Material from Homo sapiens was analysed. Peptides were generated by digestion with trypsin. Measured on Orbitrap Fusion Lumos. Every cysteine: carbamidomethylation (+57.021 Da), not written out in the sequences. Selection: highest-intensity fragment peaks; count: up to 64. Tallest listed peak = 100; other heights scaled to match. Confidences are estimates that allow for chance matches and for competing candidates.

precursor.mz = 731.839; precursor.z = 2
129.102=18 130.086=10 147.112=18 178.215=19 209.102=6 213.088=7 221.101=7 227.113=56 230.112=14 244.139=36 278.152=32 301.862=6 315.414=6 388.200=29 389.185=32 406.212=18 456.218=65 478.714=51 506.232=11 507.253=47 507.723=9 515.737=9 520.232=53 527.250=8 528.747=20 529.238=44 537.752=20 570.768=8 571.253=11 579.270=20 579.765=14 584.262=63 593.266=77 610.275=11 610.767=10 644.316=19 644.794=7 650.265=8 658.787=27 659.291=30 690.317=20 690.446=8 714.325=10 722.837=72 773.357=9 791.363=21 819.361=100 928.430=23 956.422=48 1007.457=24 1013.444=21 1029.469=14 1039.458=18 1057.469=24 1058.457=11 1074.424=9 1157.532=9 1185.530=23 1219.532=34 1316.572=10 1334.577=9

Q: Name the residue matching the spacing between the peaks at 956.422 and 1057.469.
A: The step is 101.047; threonine (T) has residue mass 101.048 and matches it.

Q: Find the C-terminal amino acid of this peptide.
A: K, lysine.

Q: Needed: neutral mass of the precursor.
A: Using (m/z − 1.00728) × 2, the mass is 1461.663 Da.

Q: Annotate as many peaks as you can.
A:
y1 +K 147.112
y2 +M 278.152
y3 +Q 406.212
y4 +T 507.253
y5 +H 644.316
y6 +E 773.357
y8 +AY 1007.457
y10 +PD 1219.532
y10++ 610.275
b2 +SR 244.139
b4 +PD 456.218
b5 +A 527.250
b6 +Y 690.317
b7 +E 819.361
b8 +H 956.422
b8++ 478.714
b9 +T 1057.469
b9++ 529.238
b10 +Q 1185.530
b10++ 593.266
b11 +M 1316.572
b11++ 658.787
y1-H2O 129.102
y1-NH3 130.086
y3-H2O 388.200
y3-NH3 389.185
b2-NH3 227.113
b9-H2O 1039.458
b9-H2O++ 520.232
b10-H2O++ 584.262
b11-NH3++ 650.265
a7 791.363
a8 928.430
a9 1029.469
a10 1157.532
precursor-H2O++ 722.837
int PD 213.088
int TQ 230.112
b11++ isotope 659.291

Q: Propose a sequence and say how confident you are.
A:
1. SRPDAYEHTQMK (firm, 99%)

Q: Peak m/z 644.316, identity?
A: Ion y5 is the peak at m/z 644.316: the last 5 residues (HTQMK), charge 1+.

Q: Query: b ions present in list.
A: b2, b4, b5, b6, b7, b8, b9, b10 and b11.